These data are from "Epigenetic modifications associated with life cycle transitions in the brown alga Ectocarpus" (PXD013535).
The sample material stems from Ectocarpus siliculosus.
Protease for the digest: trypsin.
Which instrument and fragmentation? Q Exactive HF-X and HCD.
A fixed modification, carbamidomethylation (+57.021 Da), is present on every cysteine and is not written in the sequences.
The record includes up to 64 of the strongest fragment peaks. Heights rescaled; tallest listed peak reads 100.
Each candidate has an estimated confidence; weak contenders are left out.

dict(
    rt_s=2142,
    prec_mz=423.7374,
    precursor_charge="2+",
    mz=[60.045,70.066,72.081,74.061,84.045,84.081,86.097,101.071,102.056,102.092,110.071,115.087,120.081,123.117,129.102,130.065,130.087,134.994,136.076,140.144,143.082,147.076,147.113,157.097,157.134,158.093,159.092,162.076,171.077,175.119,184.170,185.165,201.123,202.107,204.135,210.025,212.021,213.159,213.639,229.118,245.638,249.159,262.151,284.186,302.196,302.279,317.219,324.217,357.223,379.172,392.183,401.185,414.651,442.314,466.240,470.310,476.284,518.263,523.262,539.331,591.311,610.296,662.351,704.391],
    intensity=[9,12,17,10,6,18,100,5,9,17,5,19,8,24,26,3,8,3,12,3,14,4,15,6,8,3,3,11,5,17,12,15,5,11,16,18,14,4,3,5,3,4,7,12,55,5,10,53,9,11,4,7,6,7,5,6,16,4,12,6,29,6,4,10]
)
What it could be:
* AAIDSLTR - 0.98
Chemical formula: C35H63N11O13
Error: -0.5 ppm
Matched intensity: 29%
Bond coverage: 4 of 7
Protein: 2,4-dienoyl-CoA reductase [(3E)-enoyl-CoA-producing] (DECR, D8LGG4)
Species: Ectocarpus siliculosus
Explained peaks: 175.12 (y1); 476.28 (y4); 591.31 (y5); 704.39 (y6); 143.08 (b2); 158.09 (y1-NH3); 115.09 (a2); 60.05 (imm(S)); 74.06 (imm(T)); 86.10 (imm(L/I))